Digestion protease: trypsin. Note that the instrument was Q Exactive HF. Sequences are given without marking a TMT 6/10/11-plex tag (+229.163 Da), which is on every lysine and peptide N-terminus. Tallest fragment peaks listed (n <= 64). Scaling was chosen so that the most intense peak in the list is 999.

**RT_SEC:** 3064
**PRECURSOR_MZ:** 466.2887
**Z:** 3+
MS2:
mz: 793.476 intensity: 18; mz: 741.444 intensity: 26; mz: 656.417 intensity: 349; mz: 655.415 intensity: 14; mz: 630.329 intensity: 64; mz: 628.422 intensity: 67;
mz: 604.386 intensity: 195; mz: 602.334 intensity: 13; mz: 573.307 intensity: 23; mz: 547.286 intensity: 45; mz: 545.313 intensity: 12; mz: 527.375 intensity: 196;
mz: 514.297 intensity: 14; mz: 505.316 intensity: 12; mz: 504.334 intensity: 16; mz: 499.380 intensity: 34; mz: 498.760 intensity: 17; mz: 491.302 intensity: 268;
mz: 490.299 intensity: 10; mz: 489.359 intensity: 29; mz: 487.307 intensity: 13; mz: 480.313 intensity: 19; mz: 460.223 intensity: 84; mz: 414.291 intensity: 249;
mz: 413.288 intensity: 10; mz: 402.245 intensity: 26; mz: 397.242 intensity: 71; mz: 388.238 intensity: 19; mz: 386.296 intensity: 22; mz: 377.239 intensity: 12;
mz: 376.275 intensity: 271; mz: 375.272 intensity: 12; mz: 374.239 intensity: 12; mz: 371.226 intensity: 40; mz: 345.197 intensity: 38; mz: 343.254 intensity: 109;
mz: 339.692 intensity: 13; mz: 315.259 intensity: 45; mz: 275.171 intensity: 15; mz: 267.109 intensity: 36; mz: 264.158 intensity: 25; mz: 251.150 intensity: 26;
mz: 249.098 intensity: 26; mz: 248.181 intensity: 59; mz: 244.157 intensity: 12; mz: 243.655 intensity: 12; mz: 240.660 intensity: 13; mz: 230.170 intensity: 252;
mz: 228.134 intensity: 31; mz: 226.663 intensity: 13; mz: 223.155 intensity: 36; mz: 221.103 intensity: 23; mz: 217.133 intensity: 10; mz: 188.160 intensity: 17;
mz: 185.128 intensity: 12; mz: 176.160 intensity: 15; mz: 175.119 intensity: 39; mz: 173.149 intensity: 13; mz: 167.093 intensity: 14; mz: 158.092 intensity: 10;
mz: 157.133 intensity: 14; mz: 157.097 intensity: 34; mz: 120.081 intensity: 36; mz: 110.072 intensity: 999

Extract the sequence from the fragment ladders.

Precursor at m/z 466.2887 and 3+, hence neutral mass 1395.844 Da.

y series from the C-terminal end, starting value H2O + H+ (19.018):
y1 376.275: +357.257 = K(+229.16)
y2 491.302: +115.027 = D
y3 604.386: +113.084 = L/I
y4 741.444: +137.058 = H
Taking the last y ion from MH+ leaves 655.41 = a stretch that the mass alone does not identify

b ladder as read from the N-terminus, with a proton (1.007) as the base:
b1 343.254: +342.247 = L/I with the terminal +229.16
b2 414.291: +71.037 = A
b3 527.375: +113.084 = L/I
b4 656.417: +129.042 = E
b5 793.476: +137.059 = H
Step from the final b ion to the whole peptide (MH+ - H2O): 585.36 = a stretch that the mass alone does not identify

The peptide comes out as IAIEHLDK, calculated mass 1395.849 Da. The ladders do not distinguish L from I.

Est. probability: 99%
Fragment ions:
mz,ion
110.072,immonium H
157.133,int AI-CO
185.128,int AI
223.155,int HL-CO
230.170,tag ion
249.098,int EH-H2O
251.150,int HL
267.109,int EH
315.259,a1
343.254,b1
371.226,y4²⁺
376.275,y1
386.296,a2
388.238,b5-H2O²⁺
397.242,b5²⁺
414.291,b2
491.302,y2
499.380,a3
527.375,b3
604.386,y3
628.422,a4
656.417,b4
741.444,y4
793.476,b5